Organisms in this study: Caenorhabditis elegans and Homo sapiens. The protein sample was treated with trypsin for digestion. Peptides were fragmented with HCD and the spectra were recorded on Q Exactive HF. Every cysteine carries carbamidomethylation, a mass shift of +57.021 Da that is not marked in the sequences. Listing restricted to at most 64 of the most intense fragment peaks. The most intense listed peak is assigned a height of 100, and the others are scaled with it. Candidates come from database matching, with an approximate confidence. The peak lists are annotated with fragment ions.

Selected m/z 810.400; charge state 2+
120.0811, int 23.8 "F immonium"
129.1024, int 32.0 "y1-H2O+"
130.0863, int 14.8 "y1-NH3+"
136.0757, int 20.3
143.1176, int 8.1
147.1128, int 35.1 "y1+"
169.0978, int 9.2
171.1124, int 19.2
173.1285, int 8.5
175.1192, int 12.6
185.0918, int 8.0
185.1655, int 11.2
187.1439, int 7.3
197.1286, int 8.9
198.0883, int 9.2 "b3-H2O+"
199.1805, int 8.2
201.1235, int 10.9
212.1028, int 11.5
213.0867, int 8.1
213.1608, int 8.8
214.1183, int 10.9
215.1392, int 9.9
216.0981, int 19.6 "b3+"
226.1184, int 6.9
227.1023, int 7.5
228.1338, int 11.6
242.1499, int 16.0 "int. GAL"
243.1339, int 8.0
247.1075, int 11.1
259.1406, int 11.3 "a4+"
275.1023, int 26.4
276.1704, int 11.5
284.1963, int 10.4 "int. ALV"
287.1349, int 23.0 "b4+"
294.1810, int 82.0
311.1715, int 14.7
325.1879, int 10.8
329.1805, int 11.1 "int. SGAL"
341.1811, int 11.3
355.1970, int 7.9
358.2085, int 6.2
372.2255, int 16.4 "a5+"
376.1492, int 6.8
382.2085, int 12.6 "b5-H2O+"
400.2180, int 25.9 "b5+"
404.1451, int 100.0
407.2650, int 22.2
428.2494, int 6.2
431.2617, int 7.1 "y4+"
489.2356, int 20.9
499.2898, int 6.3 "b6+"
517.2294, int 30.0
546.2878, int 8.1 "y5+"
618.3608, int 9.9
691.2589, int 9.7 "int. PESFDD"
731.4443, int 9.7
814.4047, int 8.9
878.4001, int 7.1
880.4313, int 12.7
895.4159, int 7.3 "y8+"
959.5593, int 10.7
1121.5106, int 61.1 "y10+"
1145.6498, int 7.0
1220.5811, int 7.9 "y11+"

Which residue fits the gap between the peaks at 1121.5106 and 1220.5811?
Spacing 99.0705 -> valine (V), residue mass 99.0684.

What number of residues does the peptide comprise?
Length: 16 residues.

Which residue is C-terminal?
K (lysine).

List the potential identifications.
ASGALVPESFDDLGNK (confident, 99%)

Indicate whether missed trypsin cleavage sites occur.
No missed cleavages.

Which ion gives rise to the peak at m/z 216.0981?
For m/z 216.0981, the assignment is b3+: the first 3 residues (ASG), charge 1+.

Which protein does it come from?
Probable ATP-citrate synthase (acly-1, P53585, Caenorhabditis elegans), residues 781 to 796.

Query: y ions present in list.
y1, y4, y5, y8, y10 and y11.